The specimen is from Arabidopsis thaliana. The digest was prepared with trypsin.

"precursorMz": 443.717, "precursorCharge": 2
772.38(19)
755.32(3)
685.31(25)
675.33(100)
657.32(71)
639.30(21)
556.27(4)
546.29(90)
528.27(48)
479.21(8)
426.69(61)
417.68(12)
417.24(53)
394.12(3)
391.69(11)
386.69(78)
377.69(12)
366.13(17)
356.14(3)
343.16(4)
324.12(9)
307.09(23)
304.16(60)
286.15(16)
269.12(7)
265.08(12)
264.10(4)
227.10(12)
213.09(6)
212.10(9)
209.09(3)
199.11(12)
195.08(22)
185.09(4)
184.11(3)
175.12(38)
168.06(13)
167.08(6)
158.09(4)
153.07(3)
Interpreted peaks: 675.33 (y5+) | 546.29 (y4+) | 386.69 (y6++) | 657.32 (y5-H2O+) | 304.16 (y2+) | 417.24 (y3+) | 528.27 (y4-H2O+) | 175.12 (y1+) | 195.08 (b2-NH3+) | 772.38 (y6+) | 286.15 (y2-H2O+) | 227.10 (int. PE) | 199.11 (int. PE-CO) | 377.69 (y6-H2O++) | 324.12 (b3-NH3+) | 212.10 (b2+) | 158.09 (y1-NH3+) | 184.11 (a2+) | 356.14 (int. PEE) | 209.09 (int. PE-H2O)
Leading candidate: NPEEIER [confident, 99%]
Mods: none | Elemental formula: C36H59N11O15 | Calculated mass: 885.4192 Da | Explained intensity: 73% | Cleavages seen: 6 of 6 | Neutral mass: 885.419 Da | Order taken from the database: none